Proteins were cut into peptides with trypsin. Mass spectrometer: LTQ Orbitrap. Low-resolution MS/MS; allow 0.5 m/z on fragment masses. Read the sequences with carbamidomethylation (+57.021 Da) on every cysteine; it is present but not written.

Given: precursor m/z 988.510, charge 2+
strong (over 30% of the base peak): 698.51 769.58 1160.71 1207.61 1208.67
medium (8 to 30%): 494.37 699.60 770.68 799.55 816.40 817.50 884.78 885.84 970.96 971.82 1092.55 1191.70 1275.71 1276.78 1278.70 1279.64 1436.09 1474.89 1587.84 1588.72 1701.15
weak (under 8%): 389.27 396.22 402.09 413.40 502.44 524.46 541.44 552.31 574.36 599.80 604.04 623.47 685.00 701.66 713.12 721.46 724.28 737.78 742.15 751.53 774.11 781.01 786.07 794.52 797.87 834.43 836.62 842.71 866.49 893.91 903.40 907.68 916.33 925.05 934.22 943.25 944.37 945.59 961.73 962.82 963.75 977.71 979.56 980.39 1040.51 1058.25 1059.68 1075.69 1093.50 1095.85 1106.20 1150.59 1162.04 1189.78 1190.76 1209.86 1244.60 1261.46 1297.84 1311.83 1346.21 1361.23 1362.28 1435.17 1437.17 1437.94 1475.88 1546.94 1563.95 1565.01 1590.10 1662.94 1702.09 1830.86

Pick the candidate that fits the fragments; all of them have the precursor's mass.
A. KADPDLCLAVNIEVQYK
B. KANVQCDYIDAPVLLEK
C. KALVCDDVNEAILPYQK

Best fit: B
The number of matched b and y ions is 3 for A, 24 for B and 6 for C.

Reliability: confident
Peak labels: 389.27 (y3); 502.44 (y4); 698.51 (y6); 769.58 (y7); 1160.71 (y10); 1275.71 (y11); 1563.95 (y13); 1662.94 (y14); 413.40 (b4); 541.44 (b5); 816.40 (b7); 1092.55 (b9); 1207.61 (b10); 1278.70 (b11); 1474.89 (b13); 1587.84 (b14); 751.53 (y7-H2O); 866.49 (y8-H2O); 396.22 (b4-NH3); 524.46 (b5-NH3); 799.55 (b7-NH3); 699.60 (y6 13C); 770.68 (y7 13C); 817.50 (b7 13C); 1093.50 (b9 13C); 1208.67 (b10 13C); 1475.88 (b13 13C)